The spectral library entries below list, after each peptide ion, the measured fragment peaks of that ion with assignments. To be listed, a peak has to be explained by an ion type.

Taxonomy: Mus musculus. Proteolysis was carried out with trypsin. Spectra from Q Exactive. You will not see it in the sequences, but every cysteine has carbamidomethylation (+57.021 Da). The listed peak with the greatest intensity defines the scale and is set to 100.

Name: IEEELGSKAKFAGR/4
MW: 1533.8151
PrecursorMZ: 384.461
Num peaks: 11
120.081 100 immonium F
158.092 9 y1-NH3
175.119 18 y1
215.139 16 a2
232.141 12 y2
303.176 15 y3
450.244 32 y4
461.263 40 y9^2+
517.804 15 y10^2+
578.342 15 y5
649.376 32 y6
Certainty: almost certain

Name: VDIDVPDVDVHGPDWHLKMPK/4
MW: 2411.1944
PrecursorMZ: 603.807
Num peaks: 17
187.107 85 a2
215.102 53 b2
226.155 34 y2-H2O
244.165 100 y2
312.153 21 int(DVP)
344.146 48 int(DID)
375.204 22 y3
427.181 45 int(DVPD)
443.213 25 b4
503.295 17 y4
526.251 21 int(PDVDV)
616.377 19 y5
624.305 18 y16^3+
663.307 16 int(PDVDVH)
673.343 21 y11^2+
939.522 12 y7
1208.613 27 y10
Certainty: almost certain